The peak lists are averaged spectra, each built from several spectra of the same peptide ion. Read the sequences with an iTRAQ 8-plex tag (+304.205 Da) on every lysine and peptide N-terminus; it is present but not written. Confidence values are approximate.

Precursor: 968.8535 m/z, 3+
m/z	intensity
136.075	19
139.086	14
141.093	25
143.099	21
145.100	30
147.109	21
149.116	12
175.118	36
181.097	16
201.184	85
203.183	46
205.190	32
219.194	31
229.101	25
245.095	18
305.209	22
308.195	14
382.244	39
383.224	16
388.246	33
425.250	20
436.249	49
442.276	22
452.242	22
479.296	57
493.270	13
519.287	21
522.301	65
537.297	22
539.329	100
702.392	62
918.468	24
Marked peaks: y5 539.329; y5-NH3 522.301; y6 702.392; b1 436.249; y1 175.118; y8 918.468; b2 537.297; y4 442.276; tag ion 305.209; b2-H2O 519.287; y4-NH3 425.250; imm. Y 136.075; int. PM(+15.99) 245.095; int. PPL 308.195
Match: MTPTKPM(+15.99)VVETFSEYPPLGR
Conf.: very likely, 90%
Monoisotopic mass: 2903.5386 Da | Matched intensity: 48%

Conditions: The sample analysed here came from Arabidopsis thaliana. The fragments were produced by HCD.